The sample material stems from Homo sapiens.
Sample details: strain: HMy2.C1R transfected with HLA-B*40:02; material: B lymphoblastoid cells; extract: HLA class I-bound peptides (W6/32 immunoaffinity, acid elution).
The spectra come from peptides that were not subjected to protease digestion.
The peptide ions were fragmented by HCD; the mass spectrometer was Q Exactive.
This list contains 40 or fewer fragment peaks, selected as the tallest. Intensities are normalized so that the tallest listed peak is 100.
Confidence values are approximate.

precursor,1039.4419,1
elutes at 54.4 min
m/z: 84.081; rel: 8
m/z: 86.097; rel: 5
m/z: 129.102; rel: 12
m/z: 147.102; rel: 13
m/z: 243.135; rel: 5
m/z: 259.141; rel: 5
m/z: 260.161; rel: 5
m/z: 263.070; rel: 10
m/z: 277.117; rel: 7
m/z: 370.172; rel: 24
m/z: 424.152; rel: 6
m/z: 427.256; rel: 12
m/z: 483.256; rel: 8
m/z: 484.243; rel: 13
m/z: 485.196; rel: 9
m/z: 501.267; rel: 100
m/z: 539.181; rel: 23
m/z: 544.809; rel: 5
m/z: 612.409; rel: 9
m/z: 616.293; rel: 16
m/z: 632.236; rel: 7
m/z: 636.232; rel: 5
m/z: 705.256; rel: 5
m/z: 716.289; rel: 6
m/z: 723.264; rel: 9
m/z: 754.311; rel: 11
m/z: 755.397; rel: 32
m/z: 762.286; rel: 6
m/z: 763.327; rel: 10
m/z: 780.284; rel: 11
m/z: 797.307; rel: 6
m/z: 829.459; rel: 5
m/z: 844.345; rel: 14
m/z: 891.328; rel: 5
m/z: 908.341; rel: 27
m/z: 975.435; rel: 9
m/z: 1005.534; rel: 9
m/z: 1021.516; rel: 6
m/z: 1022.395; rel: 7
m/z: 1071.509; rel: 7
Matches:
  FEM(+15.99)DPSGQL	99%
Molecular formula: C44H66N10O17S
Calculated monoisotopic mass: 1038.4328 Da
Precursor mass error: +1.7 ppm
Explained intensity: 65%
Cleavages seen: 7 of 8
Organism: Homo sapiens
Peaks accounted for: 86.097 is immonium L/I, 260.161 is y2, 263.070 is int(M(+15.99)D), 277.117 is b2, 370.172 is int(PSGQ), 424.152 is b3, 483.256 is y5-H2O, 484.243 is y5-NH3, 501.267 is y5, 539.181 is b4, 616.293 is y6, 636.232 is b5, 705.256 is b6-H2O, 716.289 is b7-CH4SO, 723.264 is b6, 763.327 is y7, 780.284 is b7, 844.345 is b8-CH4SO, 891.328 is b8-NH3, 908.341 is b8, 975.435 is p-CH4SO